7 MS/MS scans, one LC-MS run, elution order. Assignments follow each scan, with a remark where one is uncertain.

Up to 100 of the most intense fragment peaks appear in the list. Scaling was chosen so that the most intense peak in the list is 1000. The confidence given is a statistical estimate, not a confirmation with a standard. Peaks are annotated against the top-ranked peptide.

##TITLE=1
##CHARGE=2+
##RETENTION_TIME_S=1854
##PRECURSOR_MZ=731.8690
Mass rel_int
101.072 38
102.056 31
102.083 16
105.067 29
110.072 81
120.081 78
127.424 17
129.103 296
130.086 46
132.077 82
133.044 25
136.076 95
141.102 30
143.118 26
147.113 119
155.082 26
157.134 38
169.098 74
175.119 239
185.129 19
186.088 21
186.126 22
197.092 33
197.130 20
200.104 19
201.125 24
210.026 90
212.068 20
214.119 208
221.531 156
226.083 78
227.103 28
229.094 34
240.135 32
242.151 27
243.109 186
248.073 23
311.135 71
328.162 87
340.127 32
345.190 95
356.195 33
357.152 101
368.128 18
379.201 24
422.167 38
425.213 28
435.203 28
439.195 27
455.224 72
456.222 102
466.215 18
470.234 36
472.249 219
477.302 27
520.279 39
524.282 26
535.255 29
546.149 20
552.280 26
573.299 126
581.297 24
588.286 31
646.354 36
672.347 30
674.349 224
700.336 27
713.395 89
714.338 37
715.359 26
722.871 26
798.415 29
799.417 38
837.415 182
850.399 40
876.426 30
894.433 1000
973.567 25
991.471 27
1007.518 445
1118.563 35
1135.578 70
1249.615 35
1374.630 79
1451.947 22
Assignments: 175.119 = y1; 472.249 = y4; 573.299 = y5; 674.349 = y6; 837.415 = y7; 894.433 = y8; 1007.518 = y9; 1135.578 = y10; 1249.615 = y11; 214.119 = b2; 328.162 = b3; 456.222 = b4; 455.224 = y4-NH3; 876.426 = y8-H2O; 197.092 = b2-NH3; 311.135 = b3-NH3; 439.195 = b4-NH3; 552.280 = b5-NH3; 186.126 = a2; 722.871 = p-H2O^2; 141.102 = internal-PA-CO; 169.098 = internal-PA; 229.094 = internal-NN; 242.151 = internal-QL; 243.109 = internal-NQ; 356.195 = internal-NQL; 357.152 = internal-NNQ; 470.234 = internal-NNQL; 101.072 = immonium Q; 102.056 = immonium E; 136.076 = immonium Y
Proposed peptide: VNNQLGYTTPAER (confidence 99%)
Modifications: none
From protein: 2-oxoadipate dehydrogenase complex component E1 (DHTKD1, Q96HY7)
Protein positions: 364-376
Taxon: Homo sapiens

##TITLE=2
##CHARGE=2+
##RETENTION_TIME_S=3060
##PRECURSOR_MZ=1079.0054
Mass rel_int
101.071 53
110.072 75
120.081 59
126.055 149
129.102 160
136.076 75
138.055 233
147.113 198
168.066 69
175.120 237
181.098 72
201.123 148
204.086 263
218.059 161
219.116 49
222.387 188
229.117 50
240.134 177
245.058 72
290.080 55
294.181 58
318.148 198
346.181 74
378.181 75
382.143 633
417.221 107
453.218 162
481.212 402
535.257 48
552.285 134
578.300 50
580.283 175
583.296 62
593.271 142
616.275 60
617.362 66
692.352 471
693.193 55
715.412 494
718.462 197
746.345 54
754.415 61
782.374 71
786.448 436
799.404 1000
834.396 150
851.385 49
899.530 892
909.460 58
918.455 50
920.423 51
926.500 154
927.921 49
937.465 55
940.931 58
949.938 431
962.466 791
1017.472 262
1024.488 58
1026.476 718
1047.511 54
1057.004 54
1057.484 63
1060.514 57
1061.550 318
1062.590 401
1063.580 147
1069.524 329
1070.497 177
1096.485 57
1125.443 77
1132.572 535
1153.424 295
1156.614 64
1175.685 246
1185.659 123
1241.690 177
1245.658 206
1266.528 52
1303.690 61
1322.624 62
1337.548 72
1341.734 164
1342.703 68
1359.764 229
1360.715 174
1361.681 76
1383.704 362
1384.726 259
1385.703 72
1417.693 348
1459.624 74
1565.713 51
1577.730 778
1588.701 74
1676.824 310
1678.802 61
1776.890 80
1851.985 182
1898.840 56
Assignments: 799.404 = y8; 962.466 = y9; 1061.550 = y10; 1132.572 = y11; 1245.658 = y12; 1417.693 = y14; 1577.730 = y15; 1676.824 = y16; 382.143 = b3; 481.212 = b4; 580.283 = b5; 1096.485 = b10; 782.374 = y8-NH3; 453.218 = a4; 552.285 = a5; 1070.497 = p-NH3^2; 318.148 = internal-AM[+15.9949]V; 346.181 = internal-M[+15.9949]VV; 583.296 = internal-PSGNAR; 136.076 = immonium Y
Proposed peptide: YAM[+15.9949]VVC[+57.0215]GDIAVYPSGNARPT (confidence 90%)
Modifications: oxidation on M3 and carbamidomethylation on C6
From protein: Hydroxymethylglutaryl-CoA synthase, mitochondrial (HMGCS2, P54868)
Protein positions: 189-208
Taxon: Homo sapiens

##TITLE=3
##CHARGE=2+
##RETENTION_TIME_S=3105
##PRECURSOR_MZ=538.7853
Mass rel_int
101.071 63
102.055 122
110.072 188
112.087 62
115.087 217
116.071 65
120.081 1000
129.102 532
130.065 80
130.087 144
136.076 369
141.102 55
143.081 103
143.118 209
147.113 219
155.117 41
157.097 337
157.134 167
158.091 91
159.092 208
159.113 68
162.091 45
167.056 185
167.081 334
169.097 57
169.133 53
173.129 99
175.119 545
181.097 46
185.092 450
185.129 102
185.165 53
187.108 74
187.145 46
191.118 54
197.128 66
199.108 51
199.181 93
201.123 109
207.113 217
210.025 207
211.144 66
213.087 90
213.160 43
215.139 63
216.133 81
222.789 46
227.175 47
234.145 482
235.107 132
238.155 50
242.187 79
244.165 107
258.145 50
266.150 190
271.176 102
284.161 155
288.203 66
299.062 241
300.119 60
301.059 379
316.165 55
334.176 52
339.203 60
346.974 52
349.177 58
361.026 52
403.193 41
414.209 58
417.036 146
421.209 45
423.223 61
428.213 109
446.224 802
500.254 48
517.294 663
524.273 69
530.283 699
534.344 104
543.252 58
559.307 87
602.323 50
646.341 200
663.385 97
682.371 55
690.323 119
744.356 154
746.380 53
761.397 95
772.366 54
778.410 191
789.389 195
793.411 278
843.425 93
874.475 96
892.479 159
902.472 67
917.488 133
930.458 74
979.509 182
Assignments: 147.113 = y1; 234.145 = y2; 446.224 = y4; 559.307 = y5; 646.341 = y6; 793.411 = y7; 892.479 = y8; 979.509 = y9; 185.092 = b2; 284.161 = b3; 843.425 = b8; 930.458 = b9; 129.102 = y1-H2O; 130.087 = y1-NH3; 216.133 = y2-H2O; 428.213 = y4-H2O; 874.475 = y8-H2O; 167.081 = b2-H2O; 266.150 = b3-H2O; 500.254 = b5-H2O; 157.097 = a2; 300.119 = internal-PDS; 316.165 = internal-SVF-H2O; 334.176 = internal-SVF; 421.209 = internal-SVFS; 120.081 = immonium F
Proposed peptide: PSVFSLPDSK (confidence 99%)
Modifications: none
From protein: 5'-AMP-activated protein kinase subunit beta-2 (PRKAB2, O43741)
Protein positions: 43-52
Taxon: Homo sapiens

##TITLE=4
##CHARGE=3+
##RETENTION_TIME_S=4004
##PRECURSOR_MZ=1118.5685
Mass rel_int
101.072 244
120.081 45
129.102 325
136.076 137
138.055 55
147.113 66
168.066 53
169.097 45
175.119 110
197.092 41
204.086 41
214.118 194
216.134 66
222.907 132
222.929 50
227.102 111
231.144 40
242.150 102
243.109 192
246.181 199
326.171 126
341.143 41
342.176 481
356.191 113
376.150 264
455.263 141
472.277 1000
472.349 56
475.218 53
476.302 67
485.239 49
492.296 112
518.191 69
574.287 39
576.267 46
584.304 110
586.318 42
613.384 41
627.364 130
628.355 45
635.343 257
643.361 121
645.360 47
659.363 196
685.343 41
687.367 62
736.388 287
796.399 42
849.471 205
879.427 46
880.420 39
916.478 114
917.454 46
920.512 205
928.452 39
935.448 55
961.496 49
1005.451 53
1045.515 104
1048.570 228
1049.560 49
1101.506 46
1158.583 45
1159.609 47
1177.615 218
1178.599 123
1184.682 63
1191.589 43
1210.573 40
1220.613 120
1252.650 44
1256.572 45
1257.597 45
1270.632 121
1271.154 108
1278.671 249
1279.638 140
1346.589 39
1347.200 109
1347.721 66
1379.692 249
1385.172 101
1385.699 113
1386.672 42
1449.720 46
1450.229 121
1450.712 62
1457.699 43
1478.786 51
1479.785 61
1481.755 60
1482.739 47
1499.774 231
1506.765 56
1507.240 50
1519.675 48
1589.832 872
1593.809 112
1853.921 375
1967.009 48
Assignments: 147.113 = y1; 246.181 = y2; 472.277 = y4; 635.343 = y5; 736.388 = y6; 849.471 = y7; 920.512 = y8; 1048.570 = y9; 1177.615 = y10; 1278.671 = y11; 1379.692 = y12; 1478.786 = y13; 1593.809 = y14; 1853.921 = y16; 1967.009 = y17; 1191.589 = y21^2; 1270.632 = y23^2; 1449.720 = y26^2; 214.118 = b2; 342.176 = b3; 455.263 = b4; 584.304 = b5; 685.343 = b6; 1386.672 = b13; 1499.774 = b14; 129.102 = y1-H2O; 1159.609 = y10-H2O; 197.092 = b2-NH3; 796.399 = b7-NH3; 1481.755 = b14-H2O; 1482.739 = b14-NH3; 216.134 = internal-SK; 227.102 = internal-PE; 242.150 = internal-QL; 243.109 = internal-NQ; 326.171 = internal-PEV; 356.191 = internal-NQL; 376.150 = internal-PYD; 475.218 = internal-PYDV; 485.239 = internal-NQLE; 576.267 = internal-PYDVT; 101.072 = immonium Q; 136.076 = immonium Y; 1450.229 = y26^2 13C; 1479.785 = y13 13C
Proposed peptide: VNQLETQTGEASKLPYDVTTEQALTYPEVK selected as M+1 (confidence 90%)
Modifications: none
From protein: Ras GTPase-activating-like protein IQGAP2 (IQGAP2, Q13576)
Protein positions: 1012-1041
Taxon: Homo sapiens

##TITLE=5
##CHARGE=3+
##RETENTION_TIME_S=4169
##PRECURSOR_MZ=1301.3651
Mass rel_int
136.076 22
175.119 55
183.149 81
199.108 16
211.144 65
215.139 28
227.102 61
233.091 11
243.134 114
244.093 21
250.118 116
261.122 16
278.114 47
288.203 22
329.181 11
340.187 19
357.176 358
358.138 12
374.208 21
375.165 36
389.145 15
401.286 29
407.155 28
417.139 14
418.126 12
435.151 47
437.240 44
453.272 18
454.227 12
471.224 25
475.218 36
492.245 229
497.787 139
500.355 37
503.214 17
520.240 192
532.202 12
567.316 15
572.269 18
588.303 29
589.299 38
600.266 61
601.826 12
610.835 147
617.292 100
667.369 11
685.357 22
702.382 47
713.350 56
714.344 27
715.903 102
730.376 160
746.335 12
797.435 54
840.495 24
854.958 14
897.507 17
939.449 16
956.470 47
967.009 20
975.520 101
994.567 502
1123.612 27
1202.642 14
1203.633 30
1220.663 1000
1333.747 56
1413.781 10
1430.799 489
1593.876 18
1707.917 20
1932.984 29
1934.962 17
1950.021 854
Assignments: 175.119 = y1; 288.203 = y2; 401.286 = y3; 500.355 = y4; 840.495 = y7; 897.507 = y8; 994.567 = y9; 497.787 = y9^2; 1123.612 = y10; 1220.663 = y11; 610.835 = y11^2; 1333.747 = y12; 1430.799 = y13; 715.903 = y13^2; 1593.876 = y14; 797.435 = y14^2; 1707.917 = y15; 1950.021 = y17; 975.520 = y17^2; 1202.642 = y11-H2O; 1203.633 = y11-NH3; 601.826 = y11-H2O^2; 1413.781 = y13-NH3; 967.009 = y17-NH3^2; 183.149 = internal-PI-CO; 199.108 = internal-PE-CO; 211.144 = internal-PI; 215.139 = internal-LE-CO; 227.102 = internal-PE; 243.134 = internal-LE; 244.093 = internal-EN; 250.118 = internal-NY-CO; 261.122 = internal-YP; 278.114 = internal-NY; 340.187 = internal-IPE; 357.176 = internal-LEN; 374.208 = internal-YPI; 375.165 = internal-NYP; 389.145 = internal-ENY-H2O; 407.155 = internal-ENY; 437.240 = internal-PIPE; 520.240 = internal-LENY; 136.076 = immonium Y
Proposed peptide: [+42.0106]-AAAKPNNLSLVVHGPGDLRLENYPIPEPGPNEVLLR (confidence 90%)
Modifications: acetylation on the N-terminus
From protein: Sorbitol dehydrogenase (SORD, Q00796)
Protein positions: 3-38
Taxon: Homo sapiens

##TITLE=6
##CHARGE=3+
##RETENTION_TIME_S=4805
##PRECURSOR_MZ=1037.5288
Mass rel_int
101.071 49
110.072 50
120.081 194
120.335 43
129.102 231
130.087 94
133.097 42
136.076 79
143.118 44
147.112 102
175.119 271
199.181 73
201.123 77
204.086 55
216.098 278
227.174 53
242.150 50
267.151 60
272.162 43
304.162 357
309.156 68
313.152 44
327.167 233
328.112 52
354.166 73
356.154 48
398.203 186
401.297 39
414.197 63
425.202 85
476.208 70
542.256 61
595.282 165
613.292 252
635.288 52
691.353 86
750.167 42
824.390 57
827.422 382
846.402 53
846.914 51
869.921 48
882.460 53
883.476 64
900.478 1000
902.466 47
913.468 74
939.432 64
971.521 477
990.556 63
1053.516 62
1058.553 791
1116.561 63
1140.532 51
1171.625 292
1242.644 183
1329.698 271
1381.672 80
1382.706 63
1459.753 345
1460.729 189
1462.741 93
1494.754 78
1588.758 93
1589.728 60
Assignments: 175.119 = y1; 304.162 = y2; 476.208 = y4; 900.478 = y8; 971.521 = y9; 1058.553 = y10; 1171.625 = y11; 1329.698 = y13; 216.098 = b2; 313.152 = b3; 414.197 = b4; 542.256 = b5; 613.292 = b6; 1140.532 = b11; 1381.672 = b13; 1494.754 = b14; 882.460 = y8-H2O; 1382.706 = y14-H2O; 595.282 = b6-H2O; 199.181 = internal-LI-CO; 201.123 = internal-LS; 227.174 = internal-LI; 242.150 = internal-QL; 272.162 = internal-SAL; 309.156 = internal-QPT-H2O; 327.167 = internal-QPT; 398.203 = internal-PTQA; 101.071 = immonium Q
Proposed peptide: SQPTQAPTQSNQLINTASALSAPTLLGDER selected as M+1 (confidence 60%); else SQPTQAPTQSNQLIN[+0.9840]TASALSAPTLLGDER (confidence 25%)
Deamidation and a 13C precursor both add about 1 Da.
From protein: Nucleoporin p54 (NUP54, Q7Z3B4)
Protein positions: 105-134
Taxon: Homo sapiens

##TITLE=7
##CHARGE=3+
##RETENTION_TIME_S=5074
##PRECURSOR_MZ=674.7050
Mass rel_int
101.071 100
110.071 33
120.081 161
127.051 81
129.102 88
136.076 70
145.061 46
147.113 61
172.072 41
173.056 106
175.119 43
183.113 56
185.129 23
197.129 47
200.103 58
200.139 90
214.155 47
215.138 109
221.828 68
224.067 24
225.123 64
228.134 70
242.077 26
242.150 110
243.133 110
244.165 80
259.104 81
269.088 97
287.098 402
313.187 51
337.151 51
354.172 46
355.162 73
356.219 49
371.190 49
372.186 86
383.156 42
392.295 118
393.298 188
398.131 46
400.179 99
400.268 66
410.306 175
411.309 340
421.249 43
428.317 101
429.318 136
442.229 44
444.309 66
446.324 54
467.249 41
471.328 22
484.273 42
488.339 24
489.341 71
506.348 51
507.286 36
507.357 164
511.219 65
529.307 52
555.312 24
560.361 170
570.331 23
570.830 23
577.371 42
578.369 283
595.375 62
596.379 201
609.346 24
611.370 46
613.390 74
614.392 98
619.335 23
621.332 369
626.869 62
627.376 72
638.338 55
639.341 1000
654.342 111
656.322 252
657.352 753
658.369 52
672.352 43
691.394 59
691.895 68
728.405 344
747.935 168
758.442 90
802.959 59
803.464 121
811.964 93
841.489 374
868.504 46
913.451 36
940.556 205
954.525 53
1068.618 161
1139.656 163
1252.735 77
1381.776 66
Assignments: 147.113 = y1; 244.165 = y2; 400.268 = y3; 529.307 = y4; 728.405 = y6; 841.489 = y7; 421.249 = y7^2; 940.556 = y8; 1068.618 = y9; 1139.656 = y10; 570.331 = y10^2; 1252.735 = y11; 626.869 = y11^2; 1381.776 = y12; 691.394 = y12^2; 747.935 = y13^2; 811.964 = y14^2; 868.504 = y15^2; 954.525 = y17^2; 172.072 = b2; 287.098 = b3; 400.179 = b4; 129.102 = y1-H2O; 802.959 = y14-H2O^2; 269.088 = b3-H2O; 383.156 = b4-NH3; 511.219 = b5-NH3; 259.104 = a3; 372.186 = a4; 313.187 = internal-LAQ; 356.219 = internal-LEL; 371.190 = internal-QLE; 442.229 = internal-ELAQ; 484.273 = internal-LQLE; 101.071 = immonium Q; 570.830 = y10^2 13C; 627.376 = y11^2 13C; 691.895 = y12^2 13C
Proposed peptide: NGN[+0.9840]LQLELAQVLAQERPK (confidence 55%); else N[+0.9840]GNLQLELAQVLAQERPK (confidence 45%)
These differ only in where the modification sits.
From protein: Fatty acid synthase (FASN, P49327)
Protein positions: 1191-1208
Taxon: Homo sapiens

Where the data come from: Sampled organism(s): Homo sapiens. Sample details: material: liver tissue; method: LC-MS/MS, Q Exactive HF. Fragmentation technique: HCD.